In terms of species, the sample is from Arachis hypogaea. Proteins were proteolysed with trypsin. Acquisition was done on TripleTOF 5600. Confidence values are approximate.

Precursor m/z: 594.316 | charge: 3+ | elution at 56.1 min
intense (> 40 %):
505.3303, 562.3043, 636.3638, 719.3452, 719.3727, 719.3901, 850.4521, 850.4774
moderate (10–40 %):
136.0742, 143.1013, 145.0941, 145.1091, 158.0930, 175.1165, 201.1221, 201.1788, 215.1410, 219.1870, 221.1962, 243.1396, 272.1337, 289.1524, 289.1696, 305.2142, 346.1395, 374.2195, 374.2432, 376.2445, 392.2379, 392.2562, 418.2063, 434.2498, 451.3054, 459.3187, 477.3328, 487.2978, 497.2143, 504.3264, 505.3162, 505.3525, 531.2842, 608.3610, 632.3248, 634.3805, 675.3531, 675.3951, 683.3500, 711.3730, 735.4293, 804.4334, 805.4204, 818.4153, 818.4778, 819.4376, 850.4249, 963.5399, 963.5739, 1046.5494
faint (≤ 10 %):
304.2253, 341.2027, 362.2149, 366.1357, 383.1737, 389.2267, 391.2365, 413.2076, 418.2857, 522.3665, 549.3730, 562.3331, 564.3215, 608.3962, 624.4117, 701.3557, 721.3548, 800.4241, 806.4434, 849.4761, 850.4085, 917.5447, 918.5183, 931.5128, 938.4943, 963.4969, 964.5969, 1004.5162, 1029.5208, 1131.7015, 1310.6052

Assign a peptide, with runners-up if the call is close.
1. [iTRAQ8plex]-SLMVDLVSTLENR	0.99

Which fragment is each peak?
636.36 [b3] | 850.45 [b5] | 505.33 [b2] | 719.37 [y6] | 735.43 [b4] | 392.24 [b1] | 632.32 [y5] | 418.21 [y3] | 531.28 [y4] | 272.13 [y2-NH3] | 1046.55 [y9] | 175.12 [y1] | 818.42 [y7] | 487.30 [b2-H2O] | 608.36 [a3] | 477.33 [a2] | 305.21 [tag ion] | 963.54 [b6] | 289.17 [y2] | 158.09 [y1-NH3] | 346.14 [int MVD] | 1029.52 [y9-NH3] | 800.42 [y7-H2O] | 931.51 [y8] | 701.36 [y6-H2O] | 564.32 [y10-H2O++]

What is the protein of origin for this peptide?
red chlorophyll catabolite reductase (Ahy_B07g088838, A0A444YFJ2), residues 792 to 804; number of other genes with the same peptide: 1.

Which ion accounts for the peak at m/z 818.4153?
mz=818.4153; ion=y7; description=the last 7 residues (VSTLENR), charge 1+